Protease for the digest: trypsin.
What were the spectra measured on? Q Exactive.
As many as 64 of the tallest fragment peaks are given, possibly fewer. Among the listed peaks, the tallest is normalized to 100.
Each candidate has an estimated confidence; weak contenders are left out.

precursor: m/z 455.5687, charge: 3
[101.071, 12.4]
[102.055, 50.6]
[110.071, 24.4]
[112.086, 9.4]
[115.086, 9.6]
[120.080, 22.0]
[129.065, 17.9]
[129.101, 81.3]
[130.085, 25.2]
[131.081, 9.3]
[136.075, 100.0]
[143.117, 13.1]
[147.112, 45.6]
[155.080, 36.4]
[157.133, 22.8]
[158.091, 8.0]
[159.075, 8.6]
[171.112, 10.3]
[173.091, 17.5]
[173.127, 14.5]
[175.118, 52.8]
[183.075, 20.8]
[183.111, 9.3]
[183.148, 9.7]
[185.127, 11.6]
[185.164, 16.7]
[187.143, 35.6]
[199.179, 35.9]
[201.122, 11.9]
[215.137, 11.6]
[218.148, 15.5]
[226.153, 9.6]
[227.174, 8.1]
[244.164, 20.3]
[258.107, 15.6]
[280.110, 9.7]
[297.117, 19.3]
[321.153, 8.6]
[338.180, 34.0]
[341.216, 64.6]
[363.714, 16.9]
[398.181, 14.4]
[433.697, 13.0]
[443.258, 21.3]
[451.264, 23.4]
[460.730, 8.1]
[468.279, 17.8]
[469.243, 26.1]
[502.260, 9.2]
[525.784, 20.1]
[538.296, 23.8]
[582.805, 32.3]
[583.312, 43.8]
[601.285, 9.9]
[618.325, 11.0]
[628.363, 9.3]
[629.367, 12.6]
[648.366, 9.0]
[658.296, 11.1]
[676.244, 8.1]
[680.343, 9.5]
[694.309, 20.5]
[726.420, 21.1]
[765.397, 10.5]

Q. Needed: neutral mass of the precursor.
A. The calculation (m/z − 1.00728) × 3 returns 1363.684 Da.

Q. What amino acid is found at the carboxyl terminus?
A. Arginine (R)

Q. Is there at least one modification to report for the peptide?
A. No modification to report.

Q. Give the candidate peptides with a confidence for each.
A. EANLRNESLYR (secure)

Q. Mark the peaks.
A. 175.118 [y1] | 338.180 [y2] | 451.264 [y3] | 538.296 [y4] | 469.243 [y7 2+] | 525.784 [y8 2+] | 582.805 [y9 2+] | 618.325 [y10 2+] | 158.091 [y1-NH3] | 321.153 [y2-NH3] | 460.730 [y7-NH3 2+] | 183.075 [b2-H2O] | 297.117 [b3-H2O] | 680.343 [b6-H2O] | 102.055 [a1] | 173.091 [a2] | 112.086 [R-NH3 immonium] | 136.075 [Y immonium] | 583.312 [y9 2+ isotope]